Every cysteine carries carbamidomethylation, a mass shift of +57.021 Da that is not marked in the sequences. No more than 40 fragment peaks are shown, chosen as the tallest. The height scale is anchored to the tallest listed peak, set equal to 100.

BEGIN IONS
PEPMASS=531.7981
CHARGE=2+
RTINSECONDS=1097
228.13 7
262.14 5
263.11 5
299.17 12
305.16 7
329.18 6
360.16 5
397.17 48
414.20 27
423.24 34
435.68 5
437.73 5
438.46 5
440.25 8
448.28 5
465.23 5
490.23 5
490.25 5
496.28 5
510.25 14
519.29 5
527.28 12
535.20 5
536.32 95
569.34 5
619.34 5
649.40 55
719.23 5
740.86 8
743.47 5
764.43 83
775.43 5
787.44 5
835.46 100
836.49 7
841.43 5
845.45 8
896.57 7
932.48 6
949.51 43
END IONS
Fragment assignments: 228.13 b2 | 299.17 b3 | 305.16 y2-NH3 | 397.17 b4-NH3 | 414.20 b4 | 423.24 y3 | 510.25 b5-NH3 | 519.29 y4-NH3 | 527.28 b5 | 536.32 y4 | 649.40 y5 | 764.43 y6 | 835.46 y7 | 932.48 y8-NH3 | 949.51 y8
Plausible peptides:
* INADIITFR, probability 0.99
PTMs: none; Bond coverage: 6 of 8; Protein match: Decapping nuclease RAI1 (RAI1, P53063); Residues: 97-105; Stretches of unproven order: T7-R9

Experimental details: Biological source: Saccharomyces cerevisiae. Isolated vacuoles digested with the iST kit; label-free DDA-PASEF on a timsTOF Pro; searched against UniProt yeast with PEAKS Studio X at 1% FDR. The sample: strain: BY4741; material: isolated vacuoles; genotype: vps35 deletion; time: stationary phase. Proteolytic enzyme: trypsin. Measured on timsTOF Pro.